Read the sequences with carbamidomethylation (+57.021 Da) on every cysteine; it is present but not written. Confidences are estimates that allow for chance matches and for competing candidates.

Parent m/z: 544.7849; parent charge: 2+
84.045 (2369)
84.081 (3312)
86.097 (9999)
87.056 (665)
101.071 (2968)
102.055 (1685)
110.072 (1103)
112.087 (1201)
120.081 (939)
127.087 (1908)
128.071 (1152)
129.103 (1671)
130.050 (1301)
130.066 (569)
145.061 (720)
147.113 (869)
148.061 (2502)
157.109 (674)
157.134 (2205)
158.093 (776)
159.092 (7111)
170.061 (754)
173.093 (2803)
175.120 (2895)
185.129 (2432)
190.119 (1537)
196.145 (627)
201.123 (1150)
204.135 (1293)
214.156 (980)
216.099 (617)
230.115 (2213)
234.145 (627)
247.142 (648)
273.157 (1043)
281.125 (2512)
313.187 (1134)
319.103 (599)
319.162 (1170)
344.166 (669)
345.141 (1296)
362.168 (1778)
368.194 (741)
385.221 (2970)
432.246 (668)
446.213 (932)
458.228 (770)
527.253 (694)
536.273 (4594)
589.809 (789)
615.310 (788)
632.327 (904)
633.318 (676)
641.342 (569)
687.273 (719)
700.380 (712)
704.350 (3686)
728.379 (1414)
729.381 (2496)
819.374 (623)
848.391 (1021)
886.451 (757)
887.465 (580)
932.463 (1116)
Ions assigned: {"175.12": "y1 +R", "633.32": "y5", "704.35": "y6 +A", "819.37": "y7 +D", "932.46": "y8 +L", "385.22": "b3 +RLD", "641.34": "b6 +AGQ", "728.38": "b7 +S", "157.11": "y1-H2O", "158.09": "y1-NH3", "615.31": "y5-H2O", "344.17": "y6-NH3(2+)", "458.23": "y8-NH3(2+)", "368.19": "b3-NH3", "700.38": "a7", "536.27": "parent-NH3(2+)", "84.05": "immonium Q-NH3", "86.10": "immonium L/I", "101.07": "immonium Q", "112.09": "immonium R-NH3", "159.09": "immonium W"}
Putative peptide: RLDAGQSWR
ID confidence: 99%
Formula: C46H73N17O14; Theoretical neutral mass: 1087.5523 Da; Explained intensity: 46%; Neutral mass: 1087.555 Da

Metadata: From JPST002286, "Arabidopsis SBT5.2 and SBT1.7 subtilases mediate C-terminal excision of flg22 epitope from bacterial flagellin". Recorded for this sample: organism: Arabidopsis thaliana; strain: Columbia; material: submerged culture medium; genotype: wild type; medium: B5 liquid medium with 1% sucrose; extract: Lys-C/trypsin digest. Enzymatic digestion was performed using trypsin. Setup: Q Exactive, HCD.